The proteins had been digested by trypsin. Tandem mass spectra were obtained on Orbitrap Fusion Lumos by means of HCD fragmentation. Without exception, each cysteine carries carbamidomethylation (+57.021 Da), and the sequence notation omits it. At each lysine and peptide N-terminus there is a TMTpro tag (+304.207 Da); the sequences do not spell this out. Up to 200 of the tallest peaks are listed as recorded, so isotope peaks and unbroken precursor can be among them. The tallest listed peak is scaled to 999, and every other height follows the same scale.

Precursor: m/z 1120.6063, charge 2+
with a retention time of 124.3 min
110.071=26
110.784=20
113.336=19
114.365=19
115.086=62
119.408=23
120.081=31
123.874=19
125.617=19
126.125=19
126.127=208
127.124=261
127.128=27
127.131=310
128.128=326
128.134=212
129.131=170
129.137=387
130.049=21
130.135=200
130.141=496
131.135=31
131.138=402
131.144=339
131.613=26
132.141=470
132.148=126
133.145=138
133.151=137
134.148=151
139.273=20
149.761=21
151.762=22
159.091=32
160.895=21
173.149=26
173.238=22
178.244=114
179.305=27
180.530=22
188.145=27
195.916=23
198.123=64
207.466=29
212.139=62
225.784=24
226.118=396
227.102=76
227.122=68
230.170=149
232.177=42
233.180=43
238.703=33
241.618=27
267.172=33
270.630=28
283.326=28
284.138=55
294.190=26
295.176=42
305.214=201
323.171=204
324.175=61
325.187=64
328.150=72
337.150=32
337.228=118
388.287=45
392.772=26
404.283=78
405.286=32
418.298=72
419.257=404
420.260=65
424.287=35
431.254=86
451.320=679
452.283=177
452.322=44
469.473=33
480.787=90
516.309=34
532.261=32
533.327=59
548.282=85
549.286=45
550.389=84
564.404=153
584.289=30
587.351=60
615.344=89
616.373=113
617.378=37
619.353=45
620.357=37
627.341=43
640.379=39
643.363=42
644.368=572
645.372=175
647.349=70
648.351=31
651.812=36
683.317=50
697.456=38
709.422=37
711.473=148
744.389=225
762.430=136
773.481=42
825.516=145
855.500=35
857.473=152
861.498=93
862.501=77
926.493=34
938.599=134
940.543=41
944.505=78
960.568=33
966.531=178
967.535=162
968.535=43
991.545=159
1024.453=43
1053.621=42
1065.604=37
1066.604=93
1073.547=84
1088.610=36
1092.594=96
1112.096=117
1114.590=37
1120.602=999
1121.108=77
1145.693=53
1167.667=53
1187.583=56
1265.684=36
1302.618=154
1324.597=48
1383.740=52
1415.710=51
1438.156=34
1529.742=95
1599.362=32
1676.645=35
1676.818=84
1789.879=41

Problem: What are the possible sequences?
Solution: FYELSENDLNFIK
Chance of being right: 99%

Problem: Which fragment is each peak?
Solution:
  120.081 imm F
  126.125 reporter
  126.127 reporter
  127.124 reporter
  127.128 reporter
  127.131 reporter
  128.128 reporter
  128.134 reporter
  129.131 reporter
  129.137 reporter
  130.135 reporter
  130.141 reporter
  131.135 reporter
  131.138 reporter
  131.144 reporter
  132.141 reporter
  132.148 reporter
  133.145 reporter
  133.151 reporter
  134.148 reporter
  305.214 cleaved tag
  424.287 a1
  451.320 y1
  452.283 b1
  452.322 y1 iso1
  564.404 y2
  587.351 a2
  615.344 b2
  711.473 y3
  744.389 b3
  825.516 y4
  857.473 b4
  926.493 b5-H2O
  938.599 y5
  944.505 b5
  1053.621 y6
  1073.547 b6
  1112.096 prec-NH3++
  1120.602 prec++
  1121.108 prec++ iso1
  1167.667 y7
  1187.583 b7
  1302.618 b8
  1383.740 y9
  1415.710 b9
  1529.742 b10
  1676.818 b11

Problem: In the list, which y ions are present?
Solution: y1, y2, y3, y4, y5, y6, y7 and y9.

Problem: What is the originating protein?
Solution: Elongation factor 2 (EEF2, P13639), residues 78 to 90.